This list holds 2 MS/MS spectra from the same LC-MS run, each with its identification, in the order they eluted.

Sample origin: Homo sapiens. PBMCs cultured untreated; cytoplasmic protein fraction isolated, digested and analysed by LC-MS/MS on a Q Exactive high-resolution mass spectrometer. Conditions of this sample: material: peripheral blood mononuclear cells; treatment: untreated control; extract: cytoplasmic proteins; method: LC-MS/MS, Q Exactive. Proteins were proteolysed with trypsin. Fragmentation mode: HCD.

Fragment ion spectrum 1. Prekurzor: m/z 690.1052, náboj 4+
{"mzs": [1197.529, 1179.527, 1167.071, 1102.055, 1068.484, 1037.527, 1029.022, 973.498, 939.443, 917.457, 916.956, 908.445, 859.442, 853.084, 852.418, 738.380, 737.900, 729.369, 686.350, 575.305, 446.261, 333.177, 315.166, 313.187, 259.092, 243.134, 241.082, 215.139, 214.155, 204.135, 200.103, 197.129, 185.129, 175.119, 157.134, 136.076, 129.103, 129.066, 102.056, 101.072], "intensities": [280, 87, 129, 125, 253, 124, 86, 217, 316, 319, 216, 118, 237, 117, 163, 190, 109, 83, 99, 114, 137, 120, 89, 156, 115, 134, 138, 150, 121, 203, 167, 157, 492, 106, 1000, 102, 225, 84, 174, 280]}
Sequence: IAQLEEQLDNETKERQAAC[+57.0215]KQVR
Posterior probability: 90%
Order not fixed by the main ion series: I1-A2, L4-E5, N10-E11, T12-V22
Peak identities: 157.134 = a2; 185.129 = b2; 917.457 = y15 2+ iso1; 101.072 = Imm-Q; 859.442 = y14 2+; 973.498 = y16 2+; 916.956 = y15 2+; 102.056 = Imm-E; 313.187 = b3; 1102.055 = y18 2+; 1037.527 = y17 2+; 908.445 = y15-NH3 2+; 737.900 = y12 2+; 175.119 = y1; 1029.022 = y17-NH3 2+

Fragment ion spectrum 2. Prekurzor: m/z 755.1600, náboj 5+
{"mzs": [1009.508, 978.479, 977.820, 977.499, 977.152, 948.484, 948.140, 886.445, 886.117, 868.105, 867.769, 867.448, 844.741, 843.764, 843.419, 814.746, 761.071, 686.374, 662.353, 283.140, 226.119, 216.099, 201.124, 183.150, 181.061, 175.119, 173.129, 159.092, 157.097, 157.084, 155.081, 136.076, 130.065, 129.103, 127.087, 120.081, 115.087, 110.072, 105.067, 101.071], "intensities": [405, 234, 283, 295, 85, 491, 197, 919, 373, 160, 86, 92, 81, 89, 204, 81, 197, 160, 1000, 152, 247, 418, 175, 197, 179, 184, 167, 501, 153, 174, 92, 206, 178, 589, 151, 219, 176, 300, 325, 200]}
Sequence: SQSC[+57.0215]GPQPSWGASC[+57.0215]PELRPHVEPRPLPSFC[+57.0215]PPR with an M+1 precursor
Posterior probability: 85%
Lower-ranked matches: SQSC[+57.0215]GPQ[+0.9840]PSWGASC[+57.0215]PELRPHVEPRPLPSFC[+57.0215]PPR, probability 5%
Deamidation and a 13C precursor both add about 1 Da.
Order not fixed by the main ion series: S1-Q2, S3-Q7, G11-A12, S13-C14, P15-E22, P23-P32
Peak identities under the best match: 662.353 = y11 2+; 886.445 = y23 3+ iso1; 159.092 = Imm-W; 216.099 = b2; 1009.508 = y26 3+; 886.117 = y23 3+; 110.072 = Imm-H; 120.081 = Imm-F; 843.419 = y21 3+; 101.071 = Imm-Q; 761.071 = y19 3+; 948.140 = y24 3+; 175.119 = y1; 283.140 = internal GPQ; 977.152 = y25 3+